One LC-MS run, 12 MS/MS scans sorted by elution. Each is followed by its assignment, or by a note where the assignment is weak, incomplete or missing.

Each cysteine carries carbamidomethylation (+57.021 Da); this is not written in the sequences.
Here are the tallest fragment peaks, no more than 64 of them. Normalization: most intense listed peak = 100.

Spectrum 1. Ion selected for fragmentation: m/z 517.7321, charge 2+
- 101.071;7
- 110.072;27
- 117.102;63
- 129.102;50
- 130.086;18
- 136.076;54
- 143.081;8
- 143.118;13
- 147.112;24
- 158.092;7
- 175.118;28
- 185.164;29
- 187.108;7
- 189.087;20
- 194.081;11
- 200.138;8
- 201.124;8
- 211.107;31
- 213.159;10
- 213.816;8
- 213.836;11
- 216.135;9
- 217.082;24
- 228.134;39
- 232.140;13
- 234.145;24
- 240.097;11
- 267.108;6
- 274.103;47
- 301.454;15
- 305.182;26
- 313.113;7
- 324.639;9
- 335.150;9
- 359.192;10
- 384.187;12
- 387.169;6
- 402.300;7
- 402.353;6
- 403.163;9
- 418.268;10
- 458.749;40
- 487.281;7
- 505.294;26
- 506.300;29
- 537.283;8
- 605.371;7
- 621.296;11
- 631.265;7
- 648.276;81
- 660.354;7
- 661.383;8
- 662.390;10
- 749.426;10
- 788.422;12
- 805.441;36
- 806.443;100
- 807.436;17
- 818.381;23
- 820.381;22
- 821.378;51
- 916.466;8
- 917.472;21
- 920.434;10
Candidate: SEGLPSECR 65%
Ion assignments: 175.118 -> y1 | 335.150 -> y2 | 648.276 -> y5 | 324.639 -> y5^2 | 818.381 -> y7 | 217.082 -> b2 | 274.103 -> b3 | 158.092 -> y1-NH3 | 267.108 -> y4-H2O^2 | 189.087 -> a2

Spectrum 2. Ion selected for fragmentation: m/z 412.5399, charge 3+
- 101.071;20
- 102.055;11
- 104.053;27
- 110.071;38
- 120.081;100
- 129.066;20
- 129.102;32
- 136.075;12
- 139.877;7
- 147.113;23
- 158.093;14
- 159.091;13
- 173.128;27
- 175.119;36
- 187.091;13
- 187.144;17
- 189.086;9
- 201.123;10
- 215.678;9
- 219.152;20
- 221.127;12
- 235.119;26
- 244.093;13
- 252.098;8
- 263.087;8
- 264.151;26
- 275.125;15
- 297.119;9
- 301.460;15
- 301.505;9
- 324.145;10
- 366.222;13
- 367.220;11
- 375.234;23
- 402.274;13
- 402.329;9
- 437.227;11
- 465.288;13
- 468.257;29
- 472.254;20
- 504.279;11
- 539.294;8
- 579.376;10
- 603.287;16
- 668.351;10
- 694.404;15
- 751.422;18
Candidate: SLRDMEESIR 95%
Elemental formula: C49H86N16O19S; Cleavages seen: 6 of 9
Ion assignments: 175.119 -> y1 | 375.234 -> y3 | 504.279 -> y4 | 201.123 -> b2 | 472.254 -> b4 | 603.287 -> b5 | 158.093 -> y1-NH3 | 173.128 -> a2 | 102.055 -> E immonium | 104.053 -> M immonium

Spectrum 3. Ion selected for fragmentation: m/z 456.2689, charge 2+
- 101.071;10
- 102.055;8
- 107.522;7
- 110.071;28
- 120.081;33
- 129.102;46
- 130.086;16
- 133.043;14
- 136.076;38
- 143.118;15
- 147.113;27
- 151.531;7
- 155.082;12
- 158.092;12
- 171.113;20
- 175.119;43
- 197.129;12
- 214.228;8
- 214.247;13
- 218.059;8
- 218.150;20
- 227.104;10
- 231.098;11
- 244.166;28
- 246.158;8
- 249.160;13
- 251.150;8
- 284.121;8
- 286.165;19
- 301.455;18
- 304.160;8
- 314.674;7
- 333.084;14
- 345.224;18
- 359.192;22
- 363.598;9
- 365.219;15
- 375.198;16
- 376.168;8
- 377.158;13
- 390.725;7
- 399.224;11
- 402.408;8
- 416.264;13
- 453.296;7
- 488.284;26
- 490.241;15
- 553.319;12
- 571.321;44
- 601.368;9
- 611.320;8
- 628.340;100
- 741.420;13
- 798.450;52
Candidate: LGLGPEVAR 98%
Elemental formula: C40H70N12O12; Cleavages seen: 7 of 8
Ion assignments: 175.119 -> y1 | 246.158 -> y2 | 345.224 -> y3 | 571.321 -> y5 | 286.165 -> y5^2 | 628.340 -> y6 | 314.674 -> y6^2 | 741.420 -> y7 | 798.450 -> y8 | 171.113 -> b2 | 158.092 -> y1-NH3 | 611.320 -> y6-NH3 | 390.725 -> y8-H2O^2 | 143.118 -> a2 | 102.055 -> E immonium

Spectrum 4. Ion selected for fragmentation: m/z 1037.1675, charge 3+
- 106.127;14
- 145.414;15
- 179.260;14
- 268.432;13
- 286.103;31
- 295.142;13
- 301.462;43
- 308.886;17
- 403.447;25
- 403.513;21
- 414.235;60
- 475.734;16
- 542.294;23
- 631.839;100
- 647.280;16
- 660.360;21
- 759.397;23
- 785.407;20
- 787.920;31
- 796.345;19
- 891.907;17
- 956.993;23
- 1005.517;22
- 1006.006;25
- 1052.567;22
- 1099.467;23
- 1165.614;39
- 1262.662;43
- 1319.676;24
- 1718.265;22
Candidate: no confident match

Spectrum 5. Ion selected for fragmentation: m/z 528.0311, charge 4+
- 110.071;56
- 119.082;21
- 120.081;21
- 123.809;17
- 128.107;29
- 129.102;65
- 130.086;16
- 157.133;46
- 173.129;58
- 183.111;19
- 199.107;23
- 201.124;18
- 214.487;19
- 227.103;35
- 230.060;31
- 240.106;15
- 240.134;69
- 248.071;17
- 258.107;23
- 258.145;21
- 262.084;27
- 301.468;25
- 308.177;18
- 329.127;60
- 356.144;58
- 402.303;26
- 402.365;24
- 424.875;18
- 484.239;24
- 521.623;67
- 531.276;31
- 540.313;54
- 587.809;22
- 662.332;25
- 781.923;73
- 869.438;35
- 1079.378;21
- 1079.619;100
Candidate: VTCSVPEEKPPVHFIIEK 60%
Ion assignments: 1079.619 -> y9 | 540.313 -> y9^2 | 781.923 -> y13^2 | 521.623 -> y13^3 | 201.124 -> b2 | 662.332 -> b12^2 | 129.102 -> y1-H2O | 130.086 -> y1-NH3 | 258.145 -> y2-H2O | 183.111 -> b2-H2O | 173.129 -> a2 | 356.144 -> internal PEE | 484.239 -> internal PEEK | 110.071 -> H immonium | 120.081 -> F immonium

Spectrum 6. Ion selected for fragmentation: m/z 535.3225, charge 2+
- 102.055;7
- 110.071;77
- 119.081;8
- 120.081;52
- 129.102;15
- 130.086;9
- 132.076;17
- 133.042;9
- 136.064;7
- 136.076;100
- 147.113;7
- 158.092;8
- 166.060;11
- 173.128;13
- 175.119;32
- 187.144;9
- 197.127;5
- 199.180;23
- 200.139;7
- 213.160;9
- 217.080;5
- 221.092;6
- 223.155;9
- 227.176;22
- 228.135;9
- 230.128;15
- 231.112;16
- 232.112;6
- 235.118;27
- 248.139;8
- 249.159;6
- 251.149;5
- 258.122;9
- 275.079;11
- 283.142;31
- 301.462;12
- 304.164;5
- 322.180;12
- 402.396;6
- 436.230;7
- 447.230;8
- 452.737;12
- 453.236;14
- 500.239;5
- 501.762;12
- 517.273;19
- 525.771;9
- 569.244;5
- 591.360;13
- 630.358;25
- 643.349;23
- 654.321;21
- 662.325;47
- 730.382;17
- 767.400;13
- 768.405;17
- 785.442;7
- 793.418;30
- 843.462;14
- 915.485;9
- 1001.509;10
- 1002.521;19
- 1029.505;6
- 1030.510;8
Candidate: LLLSPVTGGGR 85%
Elemental formula: C47H84N14O14; Cleavages seen: 5 of 10
Ion assignments: 175.119 -> y1 | 447.230 -> y5 | 643.349 -> y7 | 322.180 -> y7^2 | 730.382 -> y8 | 843.462 -> y9 | 227.176 -> b2 | 158.092 -> y1-NH3 | 199.180 -> a2

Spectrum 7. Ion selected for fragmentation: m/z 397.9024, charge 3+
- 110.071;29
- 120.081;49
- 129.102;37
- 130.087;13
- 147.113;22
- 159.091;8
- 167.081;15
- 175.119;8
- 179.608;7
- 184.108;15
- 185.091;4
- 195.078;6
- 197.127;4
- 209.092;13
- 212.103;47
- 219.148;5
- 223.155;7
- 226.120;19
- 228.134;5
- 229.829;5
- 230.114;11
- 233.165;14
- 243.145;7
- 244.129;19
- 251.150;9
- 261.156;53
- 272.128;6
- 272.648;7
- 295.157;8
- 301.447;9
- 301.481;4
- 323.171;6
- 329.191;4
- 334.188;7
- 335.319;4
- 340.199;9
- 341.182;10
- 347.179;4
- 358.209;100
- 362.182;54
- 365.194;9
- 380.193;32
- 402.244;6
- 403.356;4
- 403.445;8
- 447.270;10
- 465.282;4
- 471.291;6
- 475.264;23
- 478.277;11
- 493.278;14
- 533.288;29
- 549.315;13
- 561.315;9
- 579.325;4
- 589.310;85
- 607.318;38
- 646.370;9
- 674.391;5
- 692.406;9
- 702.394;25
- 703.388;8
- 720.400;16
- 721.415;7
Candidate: no peptide assigned

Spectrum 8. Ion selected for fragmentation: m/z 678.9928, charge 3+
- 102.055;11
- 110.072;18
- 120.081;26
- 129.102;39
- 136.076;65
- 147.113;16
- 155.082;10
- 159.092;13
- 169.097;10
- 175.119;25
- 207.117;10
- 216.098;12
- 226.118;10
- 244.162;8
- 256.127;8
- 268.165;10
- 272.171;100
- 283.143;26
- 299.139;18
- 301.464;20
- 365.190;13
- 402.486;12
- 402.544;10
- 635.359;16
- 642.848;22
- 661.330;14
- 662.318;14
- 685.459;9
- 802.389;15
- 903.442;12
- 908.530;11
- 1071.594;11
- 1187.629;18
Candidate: no peptide assigned

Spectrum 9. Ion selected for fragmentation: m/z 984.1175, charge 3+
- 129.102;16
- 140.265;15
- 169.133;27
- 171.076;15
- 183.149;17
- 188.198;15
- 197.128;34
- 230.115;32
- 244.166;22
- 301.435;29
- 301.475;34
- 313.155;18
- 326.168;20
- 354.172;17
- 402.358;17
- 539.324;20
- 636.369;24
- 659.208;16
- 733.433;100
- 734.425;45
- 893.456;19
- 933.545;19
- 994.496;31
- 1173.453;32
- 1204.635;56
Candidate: none found

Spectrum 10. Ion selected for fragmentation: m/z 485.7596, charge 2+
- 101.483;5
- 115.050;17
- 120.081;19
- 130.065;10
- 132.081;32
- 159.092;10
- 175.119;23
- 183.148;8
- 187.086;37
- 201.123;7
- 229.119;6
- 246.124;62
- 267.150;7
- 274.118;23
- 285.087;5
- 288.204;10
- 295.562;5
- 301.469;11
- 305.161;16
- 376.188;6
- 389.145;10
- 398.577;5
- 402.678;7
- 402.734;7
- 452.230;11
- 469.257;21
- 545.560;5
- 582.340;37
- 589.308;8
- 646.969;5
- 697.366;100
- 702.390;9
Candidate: WSVYFLR 30%
Ion assignments: 175.119 -> y1 | 288.204 -> y2 | 274.118 -> b2 | 246.124 -> a2 | 120.081 -> F immonium | 159.092 -> W immonium

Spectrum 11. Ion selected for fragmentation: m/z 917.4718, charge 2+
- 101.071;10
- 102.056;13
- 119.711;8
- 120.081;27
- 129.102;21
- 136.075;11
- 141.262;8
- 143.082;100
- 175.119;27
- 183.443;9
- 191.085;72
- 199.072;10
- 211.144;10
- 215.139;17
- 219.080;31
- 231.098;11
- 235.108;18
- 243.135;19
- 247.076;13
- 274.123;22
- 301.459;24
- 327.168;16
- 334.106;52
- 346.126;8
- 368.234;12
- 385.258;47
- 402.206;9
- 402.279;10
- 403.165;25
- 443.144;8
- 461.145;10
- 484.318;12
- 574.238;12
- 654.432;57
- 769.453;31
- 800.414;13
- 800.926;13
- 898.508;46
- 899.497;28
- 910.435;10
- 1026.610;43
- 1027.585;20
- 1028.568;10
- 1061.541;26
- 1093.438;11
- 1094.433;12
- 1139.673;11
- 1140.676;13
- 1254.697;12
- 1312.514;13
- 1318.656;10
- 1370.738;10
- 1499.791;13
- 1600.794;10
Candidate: not identified

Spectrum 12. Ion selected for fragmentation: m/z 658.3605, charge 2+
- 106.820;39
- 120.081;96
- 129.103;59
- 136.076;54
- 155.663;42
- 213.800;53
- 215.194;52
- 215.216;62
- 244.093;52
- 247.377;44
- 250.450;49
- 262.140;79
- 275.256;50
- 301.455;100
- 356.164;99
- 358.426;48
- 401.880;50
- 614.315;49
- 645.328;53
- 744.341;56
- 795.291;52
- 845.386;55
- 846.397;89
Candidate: unassigned

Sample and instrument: Sample source (organism): Sus scrofa domesticus. The proteins had been digested by trypsin. Mass spectrometer: Q Exactive HF. Fragmentation method: HCD.